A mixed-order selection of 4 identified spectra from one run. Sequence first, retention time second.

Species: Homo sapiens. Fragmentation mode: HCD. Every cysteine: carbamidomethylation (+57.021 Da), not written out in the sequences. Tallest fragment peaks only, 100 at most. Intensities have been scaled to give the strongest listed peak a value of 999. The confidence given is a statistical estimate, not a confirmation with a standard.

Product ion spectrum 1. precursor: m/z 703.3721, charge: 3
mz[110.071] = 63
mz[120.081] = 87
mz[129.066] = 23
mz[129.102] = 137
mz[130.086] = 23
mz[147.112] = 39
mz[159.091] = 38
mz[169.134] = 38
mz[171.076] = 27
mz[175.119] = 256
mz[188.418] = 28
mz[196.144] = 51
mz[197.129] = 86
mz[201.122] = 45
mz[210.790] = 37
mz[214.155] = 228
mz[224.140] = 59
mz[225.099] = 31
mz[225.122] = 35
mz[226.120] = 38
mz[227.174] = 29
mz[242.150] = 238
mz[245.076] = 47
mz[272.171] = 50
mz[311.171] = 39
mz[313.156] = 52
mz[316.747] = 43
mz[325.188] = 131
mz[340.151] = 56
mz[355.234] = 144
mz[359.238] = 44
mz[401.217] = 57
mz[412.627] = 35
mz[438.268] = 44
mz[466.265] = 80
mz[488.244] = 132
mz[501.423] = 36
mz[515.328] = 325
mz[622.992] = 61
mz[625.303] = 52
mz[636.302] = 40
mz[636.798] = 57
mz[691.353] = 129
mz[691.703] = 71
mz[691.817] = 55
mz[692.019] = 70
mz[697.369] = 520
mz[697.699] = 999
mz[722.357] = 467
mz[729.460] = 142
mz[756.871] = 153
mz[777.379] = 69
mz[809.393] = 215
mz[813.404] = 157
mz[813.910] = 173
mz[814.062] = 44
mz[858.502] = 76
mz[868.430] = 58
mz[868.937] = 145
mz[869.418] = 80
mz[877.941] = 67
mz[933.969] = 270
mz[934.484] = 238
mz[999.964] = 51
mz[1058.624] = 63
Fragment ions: y1 = 175.119, y3 = 401.217, y4 = 488.244, y5 = 625.303, y5 2+ = 313.156, y6 = 722.357, y7 = 809.393, y11 2+ = 636.302, y13 2+ = 756.871, y14 2+ = 813.404, y16 2+ = 933.969, y16 3+ = 622.992, b2 = 242.150, b3 = 355.234, y12-NH3 2+ = 691.817, y15-H2O 2+ = 868.430, y15-NH3 2+ = 868.937, b2-H2O = 224.140, b2-NH3 = 225.122, b4-NH3 = 466.265, a2 = 214.155, parent-H2O 3+ = 697.369, parent-NH3 3+ = 697.699, internal HS = 225.099, internal LL = 227.174, imm H = 110.071, y11 2+ isotope = 636.798, y14 2+ isotope = 813.910
Proposed peptide: QLLQLLQHSTHSPHSPER (99%)
RT: 59.4 min

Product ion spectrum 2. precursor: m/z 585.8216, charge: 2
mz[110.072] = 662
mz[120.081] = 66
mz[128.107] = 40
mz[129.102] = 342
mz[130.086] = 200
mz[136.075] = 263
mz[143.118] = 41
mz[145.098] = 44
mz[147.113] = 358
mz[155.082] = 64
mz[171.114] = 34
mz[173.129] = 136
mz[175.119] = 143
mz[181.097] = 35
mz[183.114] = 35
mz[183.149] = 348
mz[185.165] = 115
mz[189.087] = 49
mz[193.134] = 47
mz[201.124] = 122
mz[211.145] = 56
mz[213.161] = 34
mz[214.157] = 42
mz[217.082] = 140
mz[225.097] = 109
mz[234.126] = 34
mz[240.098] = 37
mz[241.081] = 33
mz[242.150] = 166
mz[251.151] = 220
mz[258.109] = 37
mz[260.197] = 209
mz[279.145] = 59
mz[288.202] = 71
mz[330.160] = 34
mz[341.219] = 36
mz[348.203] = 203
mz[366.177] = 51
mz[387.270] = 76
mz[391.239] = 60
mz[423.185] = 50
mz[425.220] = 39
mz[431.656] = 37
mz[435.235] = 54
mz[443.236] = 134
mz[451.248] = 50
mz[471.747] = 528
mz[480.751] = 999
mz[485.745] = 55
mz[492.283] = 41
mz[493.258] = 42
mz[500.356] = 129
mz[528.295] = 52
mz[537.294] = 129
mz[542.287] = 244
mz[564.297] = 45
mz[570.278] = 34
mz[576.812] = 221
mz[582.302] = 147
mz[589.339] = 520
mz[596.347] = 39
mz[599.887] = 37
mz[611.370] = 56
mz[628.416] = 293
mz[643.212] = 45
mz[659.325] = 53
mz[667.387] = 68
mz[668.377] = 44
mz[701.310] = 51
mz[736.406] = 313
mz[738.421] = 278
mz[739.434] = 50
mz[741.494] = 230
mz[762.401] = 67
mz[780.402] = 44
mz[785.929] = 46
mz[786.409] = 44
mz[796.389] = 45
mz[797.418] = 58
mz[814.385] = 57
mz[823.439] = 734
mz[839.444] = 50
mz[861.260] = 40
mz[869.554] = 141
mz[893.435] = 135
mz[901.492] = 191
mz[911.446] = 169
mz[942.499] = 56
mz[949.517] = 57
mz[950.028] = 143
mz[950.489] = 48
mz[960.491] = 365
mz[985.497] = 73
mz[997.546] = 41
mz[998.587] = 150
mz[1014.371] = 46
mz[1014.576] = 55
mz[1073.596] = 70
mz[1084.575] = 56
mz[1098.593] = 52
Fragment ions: y1 = 147.113, y2 = 260.197, y3 = 391.239, y4 = 492.283, y5 = 589.339, y6 = 736.406, y7 = 823.439, y8 = 960.491, y8 2+ = 480.751, y9 2+ = 537.294, b2 = 211.145, b3 = 348.203, b4 = 435.235, b5 = 582.302, b7 = 780.402, b8 = 911.446, y1-H2O = 129.102, y1-NH3 = 130.086, y8-H2O 2+ = 471.747, y9-H2O 2+ = 528.295, b2-H2O = 193.134, b5-H2O = 564.297, b7-H2O = 762.401, b8-H2O = 893.435, a2 = 183.149, parent-H2O 2+ = 576.812, internal HS = 225.097, internal LH = 251.151, internal PTML = 443.236, imm H = 110.072, imm F = 120.081
Proposed peptide: PLHSFPTMLK (99%)
RT: 47.6 min

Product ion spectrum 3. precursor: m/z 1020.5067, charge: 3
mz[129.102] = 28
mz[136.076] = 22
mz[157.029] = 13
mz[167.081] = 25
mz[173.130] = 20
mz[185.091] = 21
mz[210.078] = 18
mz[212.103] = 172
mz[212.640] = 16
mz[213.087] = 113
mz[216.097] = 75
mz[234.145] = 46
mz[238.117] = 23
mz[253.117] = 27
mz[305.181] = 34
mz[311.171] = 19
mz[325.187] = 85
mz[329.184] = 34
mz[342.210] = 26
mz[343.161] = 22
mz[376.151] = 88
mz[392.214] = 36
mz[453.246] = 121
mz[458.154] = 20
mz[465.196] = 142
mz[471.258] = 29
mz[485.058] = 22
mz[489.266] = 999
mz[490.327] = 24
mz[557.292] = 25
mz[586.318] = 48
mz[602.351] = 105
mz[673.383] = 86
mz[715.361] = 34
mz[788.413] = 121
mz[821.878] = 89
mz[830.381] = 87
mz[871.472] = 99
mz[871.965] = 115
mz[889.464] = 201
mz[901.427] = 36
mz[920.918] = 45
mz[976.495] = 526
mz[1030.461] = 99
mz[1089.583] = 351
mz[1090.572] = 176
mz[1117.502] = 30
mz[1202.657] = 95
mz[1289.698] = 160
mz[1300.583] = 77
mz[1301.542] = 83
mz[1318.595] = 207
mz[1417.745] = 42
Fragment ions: y2 = 234.145, y3 = 305.181, y4 = 392.214, y5 = 489.266, y6 = 602.351, y7 = 673.383, y8 = 788.413, y9 = 889.464, y10 = 976.495, y11 = 1089.583, y12 = 1202.657, y13 = 1289.698, y14 = 1417.745, y17 2+ = 871.472, b2 = 216.097, b5 = 586.318, b6 = 715.361, b7 = 830.381, b8 = 901.427, b9 = 1030.461, b10 = 1117.502, b12 = 1318.595, b15 2+ = 821.878, y1-H2O = 129.102, y5-H2O = 471.258, b12-H2O = 1300.583, b12-NH3 = 1301.542, b17-NH3 2+ = 920.918, internal PS-H2O = 167.081, internal PS = 185.091, internal NP = 212.103, internal LQS-H2O = 311.171, internal PNL = 325.187, internal LQS = 329.184, internal PSAS = 343.161, internal PNLQ = 453.246
Proposed peptide: NTEKLEDAESSNPNLQSLLSTDALPSASK (99%)
RT: 49.2 min

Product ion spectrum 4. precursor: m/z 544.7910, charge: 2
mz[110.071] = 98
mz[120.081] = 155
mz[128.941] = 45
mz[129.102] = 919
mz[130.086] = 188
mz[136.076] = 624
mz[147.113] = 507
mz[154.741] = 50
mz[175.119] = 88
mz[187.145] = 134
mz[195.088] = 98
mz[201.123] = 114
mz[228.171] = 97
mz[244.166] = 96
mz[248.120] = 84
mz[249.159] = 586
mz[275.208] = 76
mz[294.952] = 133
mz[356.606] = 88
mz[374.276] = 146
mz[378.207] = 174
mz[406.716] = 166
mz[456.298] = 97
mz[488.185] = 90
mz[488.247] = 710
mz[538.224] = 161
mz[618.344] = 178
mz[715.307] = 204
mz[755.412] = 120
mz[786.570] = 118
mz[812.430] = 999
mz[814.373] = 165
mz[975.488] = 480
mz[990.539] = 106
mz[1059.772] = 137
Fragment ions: y1 = 147.113, y2 = 275.208, y3 = 374.276, y5 = 618.344, y6 = 755.412, y6 2+ = 378.207, y7 = 812.430, y7 2+ = 406.716, y8 = 975.488, y8 2+ = 488.247, b6 = 715.307, b7 = 814.373, y1-H2O = 129.102, y1-NH3 = 130.086, a2 = 249.159, internal GH = 195.088, internal VK = 228.171, imm H = 110.071, imm Y = 136.076
Proposed peptide: IYGHEDVKK (99%)
RT: 37.9 min